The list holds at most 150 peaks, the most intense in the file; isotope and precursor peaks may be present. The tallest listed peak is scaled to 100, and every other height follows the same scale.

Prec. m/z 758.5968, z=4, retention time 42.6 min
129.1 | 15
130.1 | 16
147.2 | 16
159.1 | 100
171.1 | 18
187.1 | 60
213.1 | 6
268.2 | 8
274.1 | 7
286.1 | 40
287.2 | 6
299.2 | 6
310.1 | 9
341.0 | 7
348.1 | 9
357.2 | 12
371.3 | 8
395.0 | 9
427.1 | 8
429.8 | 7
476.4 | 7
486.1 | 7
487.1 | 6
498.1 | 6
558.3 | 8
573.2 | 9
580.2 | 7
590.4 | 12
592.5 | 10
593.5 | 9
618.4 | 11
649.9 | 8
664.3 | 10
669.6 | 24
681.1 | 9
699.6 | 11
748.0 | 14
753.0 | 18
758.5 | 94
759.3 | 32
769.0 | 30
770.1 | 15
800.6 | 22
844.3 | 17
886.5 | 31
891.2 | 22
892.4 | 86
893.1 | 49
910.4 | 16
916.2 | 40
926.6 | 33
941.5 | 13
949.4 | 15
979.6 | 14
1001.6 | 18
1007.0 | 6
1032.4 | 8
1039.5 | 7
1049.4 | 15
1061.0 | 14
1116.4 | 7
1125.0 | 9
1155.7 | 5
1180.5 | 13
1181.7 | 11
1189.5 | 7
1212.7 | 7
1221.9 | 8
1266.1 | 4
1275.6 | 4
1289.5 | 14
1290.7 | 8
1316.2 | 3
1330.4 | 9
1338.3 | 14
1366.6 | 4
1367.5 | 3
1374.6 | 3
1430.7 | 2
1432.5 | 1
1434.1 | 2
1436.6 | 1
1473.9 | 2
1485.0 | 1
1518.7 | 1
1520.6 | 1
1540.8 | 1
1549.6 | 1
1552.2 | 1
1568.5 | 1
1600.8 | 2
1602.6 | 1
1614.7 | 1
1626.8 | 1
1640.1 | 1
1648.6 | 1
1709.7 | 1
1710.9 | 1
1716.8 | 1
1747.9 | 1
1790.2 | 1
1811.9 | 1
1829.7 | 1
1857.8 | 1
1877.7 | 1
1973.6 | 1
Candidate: SVVAPSLEQYKNDESGFMNDDDNKNSK - 0.99
Modified residues: none; Elemental formula: C126H195N35O50S; Calculated mass: 3030.3513 Da; Precursor error: +2.2 ppm; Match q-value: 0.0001; Protein match: Pro-MCH (Pmch, P56942); Protein positions: 57-83; Species: Mus musculus; Precursor neutral mass: 3030.358 Da
Peak assignments:
a(2): 159.1
y(23)(3+): 892.4
b(2): 187.1
y(24)(3+): 916.2
b(3): 286.1
b(17)(2+): 926.6
y(23)-18(3+): 886.5
y(14)(2+): 800.6
b(16)-18(2+) or b(16)-17(2+): 844.3
y(1): 147.2
y(1)-17: 130.1
y(1)-18: 129.1
y(25)(3+): 949.4
y(9): 1049.4
y(23)(2+): 1338.3
y(18)(2+): 1061.0
y(17)(2+): 979.6
y(22)(2+): 1289.5
y(10): 1180.5
y(5): 590.4
b(4): 357.2
y(10) iso1: 1181.7
y(11)(2+): 664.3
y(19)(2+): 1125.0
y(3): 348.1
y(5)-17: 573.2
b(22)(2+): 1221.9
b(3)-18: 268.2
y(9)-17: 1032.4
y(4): 476.4
y(20)(2+): 1189.5
b(22)-18(2+): 1212.7
y(12)-18: 1366.6
y(16): 1829.7

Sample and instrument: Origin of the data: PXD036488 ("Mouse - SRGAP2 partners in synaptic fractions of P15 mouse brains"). Species sampled: Mus musculus. The sample: strain: Swiss; material: brain synaptic membrane fraction; time: postnatal day 15; extract: co-immunoprecipitation, on-bead tryptic digest. The proteins had been digested by trypsin. Which instrument and fragmentation? Orbitrap Fusion and HCD. Fragment m/z values are accurate only to about 0.5.